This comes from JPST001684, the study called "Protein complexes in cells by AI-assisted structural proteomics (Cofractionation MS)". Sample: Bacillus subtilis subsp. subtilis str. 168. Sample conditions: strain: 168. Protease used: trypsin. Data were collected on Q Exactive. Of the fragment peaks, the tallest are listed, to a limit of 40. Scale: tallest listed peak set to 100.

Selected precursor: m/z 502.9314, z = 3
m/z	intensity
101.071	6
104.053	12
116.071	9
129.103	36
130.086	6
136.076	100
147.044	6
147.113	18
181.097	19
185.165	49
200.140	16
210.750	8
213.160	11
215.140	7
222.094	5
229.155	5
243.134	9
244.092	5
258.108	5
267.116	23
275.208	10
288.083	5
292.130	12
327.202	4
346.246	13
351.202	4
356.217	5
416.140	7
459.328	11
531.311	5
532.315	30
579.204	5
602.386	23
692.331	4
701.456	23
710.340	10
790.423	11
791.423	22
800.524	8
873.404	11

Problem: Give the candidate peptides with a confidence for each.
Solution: YQDGDQVVE[Methyl]IAKK
ID confidence: 90%
Could also be: none

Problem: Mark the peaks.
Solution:
* 101.071 = imm Q
* 129.103 = y1-H2O
* 130.086 = y1-NH3
* 136.076 = imm Y
* 147.113 = y1
* 275.208 = y2
* 288.083 = internal DGD
* 292.130 = b2
* 327.202 = internal QVV
* 346.246 = y3
* 356.217 = internal VE[Methyl]I
* 416.140 = internal QDGD
* 459.328 = y4
* 579.204 = b5
* 602.386 = y5
* 701.456 = y6
* 800.524 = y7

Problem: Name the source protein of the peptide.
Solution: Uncharacterized protein YqjE (yqjE, P54542), residues 291 to 303.